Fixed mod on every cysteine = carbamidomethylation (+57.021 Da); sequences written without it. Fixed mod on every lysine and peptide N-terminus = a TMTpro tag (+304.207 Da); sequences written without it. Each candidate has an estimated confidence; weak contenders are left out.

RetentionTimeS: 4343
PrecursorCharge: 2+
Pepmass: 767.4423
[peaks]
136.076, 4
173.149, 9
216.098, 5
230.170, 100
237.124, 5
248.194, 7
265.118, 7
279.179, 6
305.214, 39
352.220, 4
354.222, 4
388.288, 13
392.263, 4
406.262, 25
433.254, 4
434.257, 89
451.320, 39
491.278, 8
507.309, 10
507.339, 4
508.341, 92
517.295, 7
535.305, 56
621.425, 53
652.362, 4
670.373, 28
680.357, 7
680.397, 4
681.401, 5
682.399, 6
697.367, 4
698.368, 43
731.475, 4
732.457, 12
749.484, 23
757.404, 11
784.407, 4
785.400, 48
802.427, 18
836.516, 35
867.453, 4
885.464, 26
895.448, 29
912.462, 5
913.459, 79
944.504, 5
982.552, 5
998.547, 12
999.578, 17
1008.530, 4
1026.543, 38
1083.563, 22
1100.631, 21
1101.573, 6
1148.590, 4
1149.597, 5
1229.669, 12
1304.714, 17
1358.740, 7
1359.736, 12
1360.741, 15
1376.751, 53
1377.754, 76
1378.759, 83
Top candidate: ETYSQLGK
How sure: 99%
PTMs: only the fixed ones
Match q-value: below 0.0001
Protein match: Myosin regulatory light chain 2, atrial isoform (MYL7, Q01449)
Position in protein: 59-66
Species: Homo sapiens
Identified fragments:
| m/z | ion |
|---|---|
| 451.320 | y1 |
| 508.341 | y2 |
| 621.425 | y3 |
| 749.484 | y4 |
| 836.516 | y5 |
| 999.578 | y6 |
| 1100.631 | y7 |
| 434.257 | b1 |
| 535.305 | b2 |
| 698.368 | b3 |
| 785.400 | b4 |
| 913.459 | b5 |
| 1026.543 | b6 |
| 1083.563 | b7 |
| 731.475 | y4-H2O |
| 732.457 | y4-NH3 |
| 982.552 | y6-NH3 |
| 517.295 | b2-H2O |
| 680.357 | b3-H2O |
| 895.448 | b5-H2O |
| 1008.530 | b6-H2O |
| 406.262 | a1 |
| 507.309 | a2 |
| 670.373 | a3 |
| 757.404 | a4 |
| 885.464 | a5 |
| 998.547 | a6 |
| 216.098 | int. SQ |
| 237.124 | int. TY-CO |
| 265.118 | int. TY |
| 136.076 | immonium Y |
| 305.214 | intact tag |

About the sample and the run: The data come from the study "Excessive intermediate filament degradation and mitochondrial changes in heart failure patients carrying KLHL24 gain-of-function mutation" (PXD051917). Taxonomy: Homo sapiens. The enzyme used for digestion was trypsin. Peptides were fragmented with HCD and the spectra were recorded on Orbitrap Exploris 480.